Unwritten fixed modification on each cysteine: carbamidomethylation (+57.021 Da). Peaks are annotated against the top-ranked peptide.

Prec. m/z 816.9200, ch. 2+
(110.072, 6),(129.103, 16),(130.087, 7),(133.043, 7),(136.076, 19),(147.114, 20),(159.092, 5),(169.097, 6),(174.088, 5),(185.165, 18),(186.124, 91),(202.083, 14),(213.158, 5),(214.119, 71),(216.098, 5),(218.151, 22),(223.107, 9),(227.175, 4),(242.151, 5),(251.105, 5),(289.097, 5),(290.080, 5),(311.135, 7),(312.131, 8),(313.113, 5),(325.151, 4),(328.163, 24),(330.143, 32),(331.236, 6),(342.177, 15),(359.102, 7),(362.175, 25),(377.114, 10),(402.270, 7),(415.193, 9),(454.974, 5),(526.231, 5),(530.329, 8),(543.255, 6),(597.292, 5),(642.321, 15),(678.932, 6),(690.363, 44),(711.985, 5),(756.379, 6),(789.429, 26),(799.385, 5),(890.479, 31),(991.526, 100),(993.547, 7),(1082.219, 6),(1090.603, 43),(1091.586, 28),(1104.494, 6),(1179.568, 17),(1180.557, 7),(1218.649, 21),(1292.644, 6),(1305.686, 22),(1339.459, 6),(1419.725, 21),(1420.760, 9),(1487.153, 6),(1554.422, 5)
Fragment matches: {"147.114": "y1+", "218.151": "y2+", "331.236": "y3+", "402.270": "y4+", "530.329": "y5+", "690.363": "y6+", "789.429": "y7+", "890.479": "y8+", "991.526": "y9+", "1090.603": "y10+", "1218.649": "y11+", "1305.686": "y12+", "1419.725": "y13+", "214.119": "b2+", "328.163": "b3+", "415.193": "b4+", "543.255": "b5+", "642.321": "b6+", "129.103": "y1-H2O+", "130.087": "y1-NH3+", "311.135": "b3-NH3+", "526.231": "b5-NH3+", "186.124": "a2+", "174.088": "int NS-CO", "202.083": "int NS", "216.098": "int SQ", "289.097": "int CQ", "312.131": "int NSQ-H2O", "330.143": "int NSQ", "133.043": "immonium C(cam)"}
Candidates:
  NVNSQVTTVCQALAK - 90%
Elemental formula: C67H117N21O24S | Calculated monoisotopic mass: 1631.8301 Da | Precursor error: -2.9 ppm | Backbone bonds with an ion: 13 of 14 | From protein: Palmitoyl-protein thioesterase 1 (PPT1, P50897) | Location: 87-101

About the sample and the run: Material from Homo sapiens was analysed. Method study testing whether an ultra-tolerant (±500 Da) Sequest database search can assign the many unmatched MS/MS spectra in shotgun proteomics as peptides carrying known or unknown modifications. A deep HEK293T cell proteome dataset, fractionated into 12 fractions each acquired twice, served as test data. Sample details: strain: HEK293T; material: cells; method: Q Exactive, data-dependent MS/MS. Fragmentation was done with HCD.